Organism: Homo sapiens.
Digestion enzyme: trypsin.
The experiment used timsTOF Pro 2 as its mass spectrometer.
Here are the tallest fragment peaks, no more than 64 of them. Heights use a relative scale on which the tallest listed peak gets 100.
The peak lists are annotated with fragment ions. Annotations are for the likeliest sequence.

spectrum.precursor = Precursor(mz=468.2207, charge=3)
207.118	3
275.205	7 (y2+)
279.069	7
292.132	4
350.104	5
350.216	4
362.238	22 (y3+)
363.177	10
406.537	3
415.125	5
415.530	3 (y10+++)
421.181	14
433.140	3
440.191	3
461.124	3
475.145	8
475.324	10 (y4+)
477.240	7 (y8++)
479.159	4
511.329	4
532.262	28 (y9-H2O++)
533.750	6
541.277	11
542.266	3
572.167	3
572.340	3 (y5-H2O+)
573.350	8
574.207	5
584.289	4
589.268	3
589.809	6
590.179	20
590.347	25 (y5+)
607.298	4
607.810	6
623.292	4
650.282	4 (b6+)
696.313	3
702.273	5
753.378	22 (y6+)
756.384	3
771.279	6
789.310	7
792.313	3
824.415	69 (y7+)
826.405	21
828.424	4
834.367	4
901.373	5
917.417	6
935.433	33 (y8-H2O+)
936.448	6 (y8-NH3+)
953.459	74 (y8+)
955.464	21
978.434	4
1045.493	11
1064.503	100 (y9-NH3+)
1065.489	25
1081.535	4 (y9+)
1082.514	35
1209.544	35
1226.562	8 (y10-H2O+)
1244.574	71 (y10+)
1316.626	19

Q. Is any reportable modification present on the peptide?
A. Yes, record dioxidation on M7.

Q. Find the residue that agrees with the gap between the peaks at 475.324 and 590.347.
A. Subtraction gives 115.023, which matches the residue mass of aspartate (D) (115.027).

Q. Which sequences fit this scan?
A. SAYQEAM(diox)DISKK
Confidence: probable